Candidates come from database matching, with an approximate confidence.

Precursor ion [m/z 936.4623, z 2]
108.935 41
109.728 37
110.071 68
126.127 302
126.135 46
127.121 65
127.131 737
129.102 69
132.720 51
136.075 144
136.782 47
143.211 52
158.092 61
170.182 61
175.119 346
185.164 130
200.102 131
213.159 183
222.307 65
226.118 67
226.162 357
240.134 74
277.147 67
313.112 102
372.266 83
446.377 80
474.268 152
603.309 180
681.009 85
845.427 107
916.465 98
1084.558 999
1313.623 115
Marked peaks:
* 158.092 = y1-NH3
* 175.119 = y1
* 185.164 = a2
* 200.102 = AGA internal
* 213.159 = b2
* 240.134 = PAA internal
* 474.268 = y4
* 603.309 = y5
* 845.427 = y7
* 916.465 = y8
* 1084.558 = y10
* 1313.623 = y13
ID: VLAGAM[Oxidation]GGDPAALEELADR, highly likely
Modifications: oxidation on M6
Intensity explained: 50%
Cleavages seen: 8 of 18
Source protein: Phospho-sugar mutase (KCV87_23860, A0AA45R285)
Position in protein: 30-48
Protein's organism: Actinosynnema pretiosum
Stretches of unproven order: V1-L2, A3-M6, G7-D9, P10-A11, L13-E14, L16-D18

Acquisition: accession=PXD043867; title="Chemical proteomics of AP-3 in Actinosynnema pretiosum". Sample source (organism): Actinosynnema pretiosum. Conditions of this sample: strain: ATCC 31280; material: mycelium cell lysate; genotype: wild type; extract: photoaffinity probe pull-down, streptavidin enrichment; tmt mix: dead-YNE control probe (126) and QG-YNE AP-3 probe (127). The sample was digested using trypsin. Measured on Orbitrap Fusion Lumos (HCD).